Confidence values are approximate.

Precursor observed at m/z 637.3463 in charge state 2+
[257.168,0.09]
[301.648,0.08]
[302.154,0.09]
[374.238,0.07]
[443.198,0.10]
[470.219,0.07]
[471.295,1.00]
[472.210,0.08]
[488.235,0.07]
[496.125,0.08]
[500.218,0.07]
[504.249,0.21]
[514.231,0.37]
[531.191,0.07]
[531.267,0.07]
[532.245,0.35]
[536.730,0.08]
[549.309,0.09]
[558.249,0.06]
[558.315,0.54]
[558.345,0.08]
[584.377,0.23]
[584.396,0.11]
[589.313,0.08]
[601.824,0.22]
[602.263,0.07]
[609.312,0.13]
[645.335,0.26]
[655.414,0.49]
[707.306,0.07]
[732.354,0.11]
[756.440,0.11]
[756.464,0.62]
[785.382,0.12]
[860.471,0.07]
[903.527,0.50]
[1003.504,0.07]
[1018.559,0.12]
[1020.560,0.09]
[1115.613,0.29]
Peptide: ASPDFTAIPVQK
Probability correct: 99%
Elemental formula: C58H92N14O18; Theoretical neutral mass: 1272.6714 Da; Error: +5.2 ppm; Share of listed intensity explained: 63%; Bond coverage: 9 of 11; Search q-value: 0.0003; Observed mass: 1272.678 Da
Peak annotations:
ion	m/z
y3	374.238
y4	471.295
b5-H2O	500.218
int. PDFTA	532.245
y10-H2O++	549.309
y10++	558.315
y5	584.377
y11++	601.824
y6	655.414
y7	756.464
b8-H2O	785.382
y8	903.527
y9	1018.559
y10	1115.613

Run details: Proteolysis was carried out with trypsin.